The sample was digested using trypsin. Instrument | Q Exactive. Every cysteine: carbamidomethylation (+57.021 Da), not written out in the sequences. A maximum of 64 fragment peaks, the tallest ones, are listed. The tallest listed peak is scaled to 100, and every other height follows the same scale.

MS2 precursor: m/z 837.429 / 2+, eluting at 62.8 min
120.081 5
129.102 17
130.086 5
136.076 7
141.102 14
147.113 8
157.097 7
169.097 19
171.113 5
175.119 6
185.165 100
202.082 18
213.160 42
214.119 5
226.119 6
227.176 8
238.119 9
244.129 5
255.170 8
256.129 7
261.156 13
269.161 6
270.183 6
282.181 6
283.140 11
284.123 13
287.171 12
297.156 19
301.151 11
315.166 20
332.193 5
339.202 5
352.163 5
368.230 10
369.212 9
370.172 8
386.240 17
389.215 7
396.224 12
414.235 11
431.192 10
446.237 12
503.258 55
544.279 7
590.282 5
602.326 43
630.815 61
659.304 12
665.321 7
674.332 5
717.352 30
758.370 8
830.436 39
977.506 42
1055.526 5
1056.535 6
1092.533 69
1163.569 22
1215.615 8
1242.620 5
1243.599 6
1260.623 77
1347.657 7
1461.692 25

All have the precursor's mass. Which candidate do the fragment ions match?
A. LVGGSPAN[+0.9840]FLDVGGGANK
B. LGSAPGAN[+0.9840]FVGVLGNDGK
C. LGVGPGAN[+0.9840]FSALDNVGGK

Final answer: A, LVGGSPAN[+0.9840]FLDVGGGANK. Matches among the b and y ions: 20 for A, 2 for B and 6 for C.

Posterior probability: 99%
Marked peaks: 147.113 = y1 | 261.156 = y2 | 332.193 = y3 | 389.215 = y4 | 446.237 = y5 | 503.258 = y6 | 602.326 = y7 | 717.352 = y8 | 830.436 = y9 | 977.506 = y10 | 1092.533 = y11 | 1163.569 = y12 | 1260.623 = y13 | 630.815 = y13(2+) | 1347.657 = y14 | 674.332 = y14(2+) | 1461.692 = y16 | 213.160 = b2 | 270.183 = b3 | 414.235 = b5 | 129.102 = y1-H2O | 130.086 = y1-NH3 | 244.129 = y2-NH3 | 315.166 = y3-NH3 | 1242.620 = y13-H2O | 1243.599 = y13-NH3 | 665.321 = y14-H2O(2+) | 396.224 = b5-H2O | 185.165 = a2 | 386.240 = a5 | 141.102 = internal PA-CO | 157.097 = internal VG | 169.097 = internal PA | 202.082 = internal GGS | 214.119 = internal VGG | 238.119 = internal SPA-H2O | 256.129 = internal SPA | 284.123 = internal PAN[+0.9840] | 301.151 = internal VGGS | 431.192 = internal PAN[+0.9840]F | 544.279 = internal PAN[+0.9840]FL | 659.304 = internal PAN[+0.9840]FLD | 120.081 = Imm-F